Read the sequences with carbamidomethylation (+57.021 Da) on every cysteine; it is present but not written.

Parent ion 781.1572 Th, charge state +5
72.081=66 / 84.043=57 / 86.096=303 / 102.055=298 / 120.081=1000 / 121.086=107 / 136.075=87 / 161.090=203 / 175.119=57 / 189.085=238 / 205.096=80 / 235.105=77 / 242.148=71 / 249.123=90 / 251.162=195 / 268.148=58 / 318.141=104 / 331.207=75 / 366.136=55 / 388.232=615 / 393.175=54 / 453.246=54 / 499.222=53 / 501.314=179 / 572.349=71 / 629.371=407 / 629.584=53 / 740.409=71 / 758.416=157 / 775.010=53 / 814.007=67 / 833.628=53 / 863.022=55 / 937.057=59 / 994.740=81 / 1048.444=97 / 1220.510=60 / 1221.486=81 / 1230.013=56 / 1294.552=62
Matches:
1. STFGFFEEGAGGYHEALEHADHDLYESFEGALGGVR	90%
Modifications: none; Formula: C175H241N45O58; Monoisotopic mass: 3900.7292 Da; Error: +5.2 ppm; Intensity explained: 83%; Protein: Cytochrome Fbr (hcpG, I3R3Y9); Measured neutral mass: 3900.750 Da; Order taken from the database: S1-T2, F3-G4, F5-S27, G34-V35
Fragment ions: y1 175.119, y3 331.207, y4 388.232, y5 501.314, y5(2+) 251.162, y6 572.349, y7 629.371, y8 758.416, y9(2+) 453.246, b2 189.085, b4 393.175, y8-H2O 740.409, b3-H2O 318.141, a2 161.090, internal FG 205.096, internal SF 235.105, internal GAL 242.148, internal TF 249.123, imm V 72.081, imm E-H2O 84.043, imm L/I 86.096, imm E 102.055, imm F 120.081, imm Y 136.075, imm F iso1 121.086

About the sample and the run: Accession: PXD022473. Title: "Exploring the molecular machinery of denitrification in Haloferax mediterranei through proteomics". The sample was taken from Haloferax mediterranei ATCC 33500. Experimental condition: strain: R-4 (ATCC 33500); material: membrane fraction (detergent micelles); genotype: wild type; treatment: anaerobic with 50 mM nitrate (denitrifying); time: 6 days anaerobic incubation; medium: 20% salt water with 0.5% yeast extract; extract: Triton X-100 solubilised membrane proteins; method: reversed-phase peptide LC, positive ESI QTOF, Auto MS/MS. Proteins were proteolysed with trypsin. Ion dissociation was performed by CID.